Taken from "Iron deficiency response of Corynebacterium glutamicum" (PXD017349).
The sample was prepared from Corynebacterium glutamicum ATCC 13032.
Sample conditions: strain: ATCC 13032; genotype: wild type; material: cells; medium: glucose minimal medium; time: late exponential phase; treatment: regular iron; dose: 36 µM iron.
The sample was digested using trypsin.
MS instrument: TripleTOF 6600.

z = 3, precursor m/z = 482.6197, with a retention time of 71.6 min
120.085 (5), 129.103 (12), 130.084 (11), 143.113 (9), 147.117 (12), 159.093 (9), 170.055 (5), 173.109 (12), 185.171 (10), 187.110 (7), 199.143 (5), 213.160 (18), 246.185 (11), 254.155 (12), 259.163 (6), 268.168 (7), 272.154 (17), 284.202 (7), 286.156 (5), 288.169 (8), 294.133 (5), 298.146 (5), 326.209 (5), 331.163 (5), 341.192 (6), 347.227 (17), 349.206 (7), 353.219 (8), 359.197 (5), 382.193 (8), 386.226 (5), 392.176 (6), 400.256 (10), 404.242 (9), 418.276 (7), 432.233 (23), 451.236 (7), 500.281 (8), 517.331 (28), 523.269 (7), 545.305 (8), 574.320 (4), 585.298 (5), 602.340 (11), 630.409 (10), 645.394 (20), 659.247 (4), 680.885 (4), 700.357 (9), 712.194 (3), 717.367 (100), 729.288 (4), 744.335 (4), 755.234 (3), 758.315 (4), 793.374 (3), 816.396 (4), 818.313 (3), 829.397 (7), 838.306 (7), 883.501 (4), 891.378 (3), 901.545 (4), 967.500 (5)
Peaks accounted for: [(246.185, "y2"), (347.227, "y3"), (517.331, "y5"), (630.409, "y6"), (901.545, "y9"), (432.233, "b4"), (602.340, "b6"), (717.367, "b7"), (129.103, "y1-18"), (130.084, "y1-17"), (400.256, "y4-18"), (404.242, "a4")]
Candidate: RFAGIGDVIVATVK
ID confidence: firm, 99%
Modified residues: none; Share of listed intensity explained: 40%; Cleavages seen: 8 of 13; Protein match: Large ribosomal subunit protein uL14 (rplN, Q8NSZ4); Residues: 31-44; Species: Corynebacterium glutamicum; Neutral mass: 1444.837 Da